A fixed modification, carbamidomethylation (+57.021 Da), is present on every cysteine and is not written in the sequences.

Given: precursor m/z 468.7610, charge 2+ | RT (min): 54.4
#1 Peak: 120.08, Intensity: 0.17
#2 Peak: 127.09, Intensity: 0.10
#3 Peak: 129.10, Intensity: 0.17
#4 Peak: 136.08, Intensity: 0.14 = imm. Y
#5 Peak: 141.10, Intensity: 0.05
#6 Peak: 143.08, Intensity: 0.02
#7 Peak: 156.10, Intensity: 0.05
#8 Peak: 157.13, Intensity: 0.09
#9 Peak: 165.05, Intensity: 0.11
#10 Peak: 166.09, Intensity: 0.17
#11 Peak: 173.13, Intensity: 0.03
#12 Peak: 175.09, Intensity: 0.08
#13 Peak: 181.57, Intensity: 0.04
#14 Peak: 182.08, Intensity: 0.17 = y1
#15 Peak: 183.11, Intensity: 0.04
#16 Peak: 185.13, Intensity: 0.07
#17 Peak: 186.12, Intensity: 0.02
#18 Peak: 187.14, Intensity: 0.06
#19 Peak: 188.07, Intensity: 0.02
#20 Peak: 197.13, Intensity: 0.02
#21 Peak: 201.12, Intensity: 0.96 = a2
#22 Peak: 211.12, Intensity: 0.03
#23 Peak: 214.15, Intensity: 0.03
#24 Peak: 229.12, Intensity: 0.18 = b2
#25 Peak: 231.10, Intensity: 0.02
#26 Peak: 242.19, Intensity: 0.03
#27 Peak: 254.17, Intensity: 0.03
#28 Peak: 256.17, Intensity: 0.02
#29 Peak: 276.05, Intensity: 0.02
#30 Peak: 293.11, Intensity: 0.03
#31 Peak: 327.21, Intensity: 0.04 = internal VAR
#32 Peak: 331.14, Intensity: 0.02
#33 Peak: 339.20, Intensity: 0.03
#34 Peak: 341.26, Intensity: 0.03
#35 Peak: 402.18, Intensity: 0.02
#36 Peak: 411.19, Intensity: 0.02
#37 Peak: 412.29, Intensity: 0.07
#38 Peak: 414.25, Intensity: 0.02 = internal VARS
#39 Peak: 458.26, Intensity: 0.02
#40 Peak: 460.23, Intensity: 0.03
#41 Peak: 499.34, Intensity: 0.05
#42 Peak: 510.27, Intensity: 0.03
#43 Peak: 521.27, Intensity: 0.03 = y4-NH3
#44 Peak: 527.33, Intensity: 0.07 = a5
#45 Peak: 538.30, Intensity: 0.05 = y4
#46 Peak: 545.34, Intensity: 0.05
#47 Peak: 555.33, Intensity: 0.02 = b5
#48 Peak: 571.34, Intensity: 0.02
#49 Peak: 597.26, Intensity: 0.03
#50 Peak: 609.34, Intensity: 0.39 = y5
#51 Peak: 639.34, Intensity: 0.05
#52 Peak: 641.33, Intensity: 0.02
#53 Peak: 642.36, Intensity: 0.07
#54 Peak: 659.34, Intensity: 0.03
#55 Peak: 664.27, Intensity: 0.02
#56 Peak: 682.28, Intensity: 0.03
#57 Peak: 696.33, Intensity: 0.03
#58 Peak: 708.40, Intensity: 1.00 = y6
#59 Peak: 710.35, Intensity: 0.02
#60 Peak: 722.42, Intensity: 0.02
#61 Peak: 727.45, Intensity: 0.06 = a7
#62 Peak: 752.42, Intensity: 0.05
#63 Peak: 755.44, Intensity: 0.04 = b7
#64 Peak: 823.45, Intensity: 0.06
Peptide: DIVARSLY (prob. 99%)
Formula: C42H69N11O13
Monoisotopic mass: 935.5076 Da
Precursor mass error: -0.2 ppm
Backbone bonds with an ion: 5 of 7
Protein match: Heat shock protein 75 kDa, mitochondrial (TRAP1, Q12931)
Organism: Homo sapiens
Measured neutral mass: 935.507 Da
Order taken from the database: D1-I2, S6-L7

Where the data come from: The biological source of the sample is Homo sapiens. Proteins were subjected to digestion with chymotrypsin. Spectra were acquired by HCD fragmentation; the instrument was Orbitrap Eclipse.